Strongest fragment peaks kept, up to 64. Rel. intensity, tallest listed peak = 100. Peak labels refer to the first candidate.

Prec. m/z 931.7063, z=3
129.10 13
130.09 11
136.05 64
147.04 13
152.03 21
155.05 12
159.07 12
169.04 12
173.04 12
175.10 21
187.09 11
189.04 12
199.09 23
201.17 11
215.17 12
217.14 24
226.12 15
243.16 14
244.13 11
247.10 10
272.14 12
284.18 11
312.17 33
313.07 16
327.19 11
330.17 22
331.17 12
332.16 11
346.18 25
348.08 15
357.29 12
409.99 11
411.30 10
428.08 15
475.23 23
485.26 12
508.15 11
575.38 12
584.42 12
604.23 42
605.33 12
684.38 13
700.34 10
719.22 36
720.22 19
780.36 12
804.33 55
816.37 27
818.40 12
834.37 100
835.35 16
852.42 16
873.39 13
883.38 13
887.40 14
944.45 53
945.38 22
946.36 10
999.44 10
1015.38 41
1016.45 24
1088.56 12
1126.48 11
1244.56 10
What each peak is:
  175.10 y1
  189.04 a2
  199.09 b2-H2O
  217.14 b2
  312.17 b3-H2O
  330.17 b3
  346.18 y3
  475.23 y4
  604.23 y5
  605.33 y5 isotope
  719.22 y6
  720.22 y6 isotope
  818.40 y7
  887.40 y8-H3PO4
  944.45 y9-H3PO4
  945.38 y9-H3PO4 isotope
  1015.38 y10-H3PO4
  1016.45 y10-H3PO4 isotope
  1244.56 y12-H3PO4
Peptide call: DTLEGTGDTSEVMDTQAGS[Phospho]VDEENGR
Confidence in the match: near certain, 98%
PTMs: phosphorylation on S19 | Theoretical neutral mass: 2792.0968 Da | Mass error: +0.1 ppm | Intensity explained: 38% | Bond coverage: 8 of 25 | Organism: Mus musculus | Precursor neutral mass: 2792.097 Da

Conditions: The sample material stems from Mus musculus. Spectra from Orbitrap Fusion Lumos. Fragment tolerance: 0.5 m/z.